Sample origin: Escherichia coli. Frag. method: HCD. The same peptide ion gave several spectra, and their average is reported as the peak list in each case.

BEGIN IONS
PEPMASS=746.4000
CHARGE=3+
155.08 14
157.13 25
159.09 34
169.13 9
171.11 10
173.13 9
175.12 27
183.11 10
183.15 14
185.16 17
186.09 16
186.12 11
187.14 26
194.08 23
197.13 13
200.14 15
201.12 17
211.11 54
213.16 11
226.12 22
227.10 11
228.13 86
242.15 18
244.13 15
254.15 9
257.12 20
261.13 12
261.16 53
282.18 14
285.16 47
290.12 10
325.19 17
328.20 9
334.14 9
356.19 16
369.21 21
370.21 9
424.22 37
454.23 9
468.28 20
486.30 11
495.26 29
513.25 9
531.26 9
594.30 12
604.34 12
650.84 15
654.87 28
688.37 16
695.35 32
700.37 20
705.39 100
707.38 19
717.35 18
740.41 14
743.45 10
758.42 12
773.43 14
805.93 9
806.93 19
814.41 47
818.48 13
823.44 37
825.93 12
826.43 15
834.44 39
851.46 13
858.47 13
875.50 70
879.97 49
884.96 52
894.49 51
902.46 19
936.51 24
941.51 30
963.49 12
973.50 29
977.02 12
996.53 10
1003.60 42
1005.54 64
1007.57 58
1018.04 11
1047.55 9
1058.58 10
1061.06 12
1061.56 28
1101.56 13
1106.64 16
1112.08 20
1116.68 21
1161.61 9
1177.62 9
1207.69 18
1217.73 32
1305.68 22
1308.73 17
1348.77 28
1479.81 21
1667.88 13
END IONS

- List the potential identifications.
  VQGALTGMMMTLKGLPLAYNK
Probability: 0.99

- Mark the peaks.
  y2 = 261.16 | y3 = 424.22 | y4 = 495.26 | y6 = 705.39 | y7 = 818.48 | y8 = 875.50 | y9 = 1003.60 | y10 = 1116.68 | y11 = 1217.73 | y12 = 1348.77 | y13 = 1479.81 | y13^2 = 740.41 | y14^2 = 805.93 | y15 = 1667.88 | y15^2 = 834.44 | y16^2 = 884.96 | y17^2 = 941.51 | y18^2 = 977.02 | y19^2 = 1005.54 | b2 = 228.13 | b3 = 285.16 | b4 = 356.19 | y2-17 = 244.13 | y6-17 = 688.37 | y8-17 = 858.47 | y15-17^2 = 825.93 | y19-18^2 = 996.53 | y20-17^2 = 1061.06 | b2-17 = 211.11 | a2 = 200.14 | a4 = 328.20 | GL internal = 171.11 | QG internal = 186.09 | KG internal = 186.12 | GAL internal = 242.15 | QGA internal = 257.12 | PLA internal = 282.18 | TGM internal = 290.12 | QGAL internal = 370.21 | y15-17^2 13C = 826.43 | y20-17^2 13C = 1061.56

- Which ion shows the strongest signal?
  The signal at m/z 705.39 corresponds to y6, namely the last 6 residues (PLAYNK), charge 1+.

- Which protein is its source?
  Argininosuccinate lyase (argH, P11447), residues 299 to 319.

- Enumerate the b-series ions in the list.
  b2, b3 and b4.